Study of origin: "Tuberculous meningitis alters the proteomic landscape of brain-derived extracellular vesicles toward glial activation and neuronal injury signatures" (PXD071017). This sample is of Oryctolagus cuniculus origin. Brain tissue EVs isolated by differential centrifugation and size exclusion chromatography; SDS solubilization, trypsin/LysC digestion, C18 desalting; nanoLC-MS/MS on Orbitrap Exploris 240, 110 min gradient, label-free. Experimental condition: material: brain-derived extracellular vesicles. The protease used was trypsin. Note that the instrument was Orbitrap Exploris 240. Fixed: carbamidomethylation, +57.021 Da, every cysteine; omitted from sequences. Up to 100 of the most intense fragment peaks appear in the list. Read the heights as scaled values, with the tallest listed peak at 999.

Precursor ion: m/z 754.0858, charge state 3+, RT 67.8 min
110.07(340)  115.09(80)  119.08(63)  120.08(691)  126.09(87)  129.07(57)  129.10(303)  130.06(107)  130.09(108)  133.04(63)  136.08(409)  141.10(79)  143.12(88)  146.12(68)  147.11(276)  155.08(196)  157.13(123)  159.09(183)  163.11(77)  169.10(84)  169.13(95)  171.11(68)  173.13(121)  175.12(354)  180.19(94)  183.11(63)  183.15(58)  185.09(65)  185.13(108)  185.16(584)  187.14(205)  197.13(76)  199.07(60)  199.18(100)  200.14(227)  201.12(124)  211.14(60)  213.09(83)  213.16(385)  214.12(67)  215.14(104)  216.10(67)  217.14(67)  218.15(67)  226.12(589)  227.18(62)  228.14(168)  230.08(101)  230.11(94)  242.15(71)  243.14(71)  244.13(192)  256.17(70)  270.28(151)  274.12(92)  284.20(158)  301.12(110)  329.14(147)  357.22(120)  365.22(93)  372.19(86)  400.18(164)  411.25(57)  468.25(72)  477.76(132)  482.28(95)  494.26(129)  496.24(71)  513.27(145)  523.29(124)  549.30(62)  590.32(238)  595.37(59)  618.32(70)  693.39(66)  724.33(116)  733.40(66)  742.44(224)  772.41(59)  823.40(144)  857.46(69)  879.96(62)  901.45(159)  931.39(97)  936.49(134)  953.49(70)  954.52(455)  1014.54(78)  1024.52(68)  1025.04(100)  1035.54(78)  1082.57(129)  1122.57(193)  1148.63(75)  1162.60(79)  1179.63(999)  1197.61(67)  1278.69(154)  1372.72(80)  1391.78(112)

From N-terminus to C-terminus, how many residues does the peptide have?
Number of residues: 22.

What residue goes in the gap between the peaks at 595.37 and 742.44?
Observed difference: 147.07. Matching residue: phenylalanine (F). Residue mass: 147.07.

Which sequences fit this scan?
1) GSVLLADNVIVPGAPDFLAHVR [99%]

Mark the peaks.
y11 (1179.63); F immonium (120.08); b3-H2O (226.12); y8 (954.52); y1 (175.12); H immonium (110.07); y11²⁺ (590.32); y6 (742.44); b3 (244.13); internal ADNV (400.18); y12 (1278.69); internal DNV (329.14); y9²⁺ (513.27); y8²⁺ (477.76); y10 (1082.57); b4 (357.22); y13 (1391.78); internal ADN (301.12); y4 (482.28); y11-NH3 (1162.60); y7 (857.46); y5 (595.37); y3 (411.25)

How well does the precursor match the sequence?
theoretical_mz=754.0865; error=-0.9 ppm.